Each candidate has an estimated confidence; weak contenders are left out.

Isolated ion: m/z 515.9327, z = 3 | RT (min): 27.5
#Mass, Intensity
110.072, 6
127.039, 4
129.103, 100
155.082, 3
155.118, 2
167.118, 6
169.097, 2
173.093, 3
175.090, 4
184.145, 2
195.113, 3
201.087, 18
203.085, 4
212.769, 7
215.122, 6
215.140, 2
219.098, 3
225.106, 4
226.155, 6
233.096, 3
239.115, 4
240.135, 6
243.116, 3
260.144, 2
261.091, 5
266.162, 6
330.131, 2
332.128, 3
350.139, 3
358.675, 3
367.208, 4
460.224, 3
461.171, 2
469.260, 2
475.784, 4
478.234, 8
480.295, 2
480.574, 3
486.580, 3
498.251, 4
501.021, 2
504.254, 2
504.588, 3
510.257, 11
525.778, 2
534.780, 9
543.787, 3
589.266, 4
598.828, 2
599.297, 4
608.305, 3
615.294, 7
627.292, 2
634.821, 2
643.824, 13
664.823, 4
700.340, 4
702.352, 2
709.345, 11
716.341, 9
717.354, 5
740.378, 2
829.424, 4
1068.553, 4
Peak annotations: 110.072 H immonium, 201.087 y2-H2O, 219.098 y2, 243.116 b2-NH3, 260.144 b2, 330.131 int AEE, 332.128 y3-H2O, 350.139 y3, 358.675 y6++, 367.208 int THK, 460.224 b4, 461.171 int MAEE, 478.234 y4, 480.295 int KLTH, 498.251 int THKM, 510.257 precursor-NH3+++, 525.778 b9-H2O++, 534.780 b9++, 543.787 y9++, 589.266 b5, 598.828 b10++, 599.297 y10-H2O++, 608.305 y10++, 615.294 y5, 634.821 y11-H2O++, 643.824 y11++, 700.340 b6-NH3, 709.345 y12++, 716.341 y6, 717.354 b6, 829.424 y7, 1068.553 b9
Putative peptide: KMAEEKLTHKMEA - 99%
Modifications: none
Elemental formula: C65H112N18O21S2
Monoisotopic mass: 1544.7691 Da
Precursor mass error: +4.6 ppm
Intensity explained: 44%
Bonds covered: 11 of 12
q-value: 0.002
Species: Homo sapiens
Order not fixed by the main ion series: E12-A13

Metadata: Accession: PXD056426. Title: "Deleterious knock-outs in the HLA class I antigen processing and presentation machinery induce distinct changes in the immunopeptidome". Biological source: Homo sapiens. The sample: strain: HAP1; material: cultured cells; extract: HLA class I immunopeptides (W6/32 immunoprecipitation). No protease digestion was performed before the peptides were measured. Mass spectrometer Q Exactive HF, fragmentation HCD.